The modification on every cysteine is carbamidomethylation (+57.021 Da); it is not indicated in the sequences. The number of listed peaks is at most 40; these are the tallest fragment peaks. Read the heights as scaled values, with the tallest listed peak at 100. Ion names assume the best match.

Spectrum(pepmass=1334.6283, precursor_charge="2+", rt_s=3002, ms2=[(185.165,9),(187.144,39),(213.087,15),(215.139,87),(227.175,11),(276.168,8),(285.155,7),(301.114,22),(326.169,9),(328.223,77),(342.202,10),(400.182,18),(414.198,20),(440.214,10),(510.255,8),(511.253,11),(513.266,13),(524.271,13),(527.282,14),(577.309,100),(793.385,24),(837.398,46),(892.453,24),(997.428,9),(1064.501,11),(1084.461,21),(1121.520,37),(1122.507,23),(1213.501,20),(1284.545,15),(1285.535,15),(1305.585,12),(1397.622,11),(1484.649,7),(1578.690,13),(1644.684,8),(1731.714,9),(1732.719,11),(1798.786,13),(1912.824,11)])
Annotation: {"a2": 187.144, "internal-PD": 213.087, "b2": 215.139, "internal-IL": 227.175, "internal-PDL": 326.169, "b3": 328.223, "internal-DLNA": 414.198, "internal-PDLN": 440.214, "internal-PDLNA": 511.253, "y4": 524.271, "y7": 837.398, "y8": 997.428, "y9": 1084.461, "y10": 1213.501, "y11": 1284.545, "y12": 1397.622, "y13": 1484.649, "y14": 1644.684, "y15": 1731.714, "y15 isotope": 1732.719}
Interpretation: TILVPDLNASCSLAESCPTDTFEK
ID confidence: 99%
Molecular formula: C113H182N28O42S2 | Calculated monoisotopic mass: 2667.2408 Da | Error: +0.5 ppm | Protein match: Quinolinate synthase (nadA, A0A2G8IBR4) | Position in protein: 92-115 | Organism: Prevotella intermedia

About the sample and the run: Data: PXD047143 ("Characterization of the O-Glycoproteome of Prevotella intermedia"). The specimen is from Prevotella intermedia ATCC 25611 = DSM 20706. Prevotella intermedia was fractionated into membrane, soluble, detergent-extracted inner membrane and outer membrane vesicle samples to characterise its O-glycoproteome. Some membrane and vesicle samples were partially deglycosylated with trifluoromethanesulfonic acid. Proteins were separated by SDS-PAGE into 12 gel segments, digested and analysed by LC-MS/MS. Sample details: strain: ATCC 25611. Cleavage enzyme: trypsin. Note that the instrument was Orbitrap Fusion Lumos.